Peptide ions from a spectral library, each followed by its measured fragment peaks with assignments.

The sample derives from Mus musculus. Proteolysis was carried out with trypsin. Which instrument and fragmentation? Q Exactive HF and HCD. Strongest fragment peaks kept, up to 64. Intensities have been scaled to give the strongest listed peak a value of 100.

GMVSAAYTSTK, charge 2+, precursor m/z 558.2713
120.081/27
127.086/4
127.387/3
129.066/3
129.102/100 y1-H2O
130.086/27 y1-NH3
131.081/3 int(SA-CO)
136.075/22 imm. Y
147.075/3
147.112/43 y1
158.091/3
159.077/3 int(SA)
159.092/6
159.112/3 int(VS-CO)
161.074/42 a2
169.096/4 int(VS-H2O)
173.093/3
175.118/27
182.091/6
185.128/3
186.123/11
187.107/6 int(VS)
189.069/48 b2
195.113/3
204.512/3
207.112/4
217.133/19
226.119/3
227.102/4
230.113/13 int(SAA)
230.149/4 y2-H2O
240.134/6
244.165/5
248.159/6 y2
255.143/5
260.196/5
272.169/4
278.152/3
299.171/6
304.955/5
304.991/5
335.191/17 y3
356.198/3
357.247/5
369.187/4
436.241/21 y4
472.287/4
530.302/3
599.303/16 y5
627.340/6
642.353/5
670.340/14 y6
702.376/14
741.372/18 y7
746.387/3
773.412/23
793.397/3
822.199/3
828.407/52 y8
869.436/4
886.492/30
927.469/16 y9
940.471/3
987.543/26
Conf.: 99%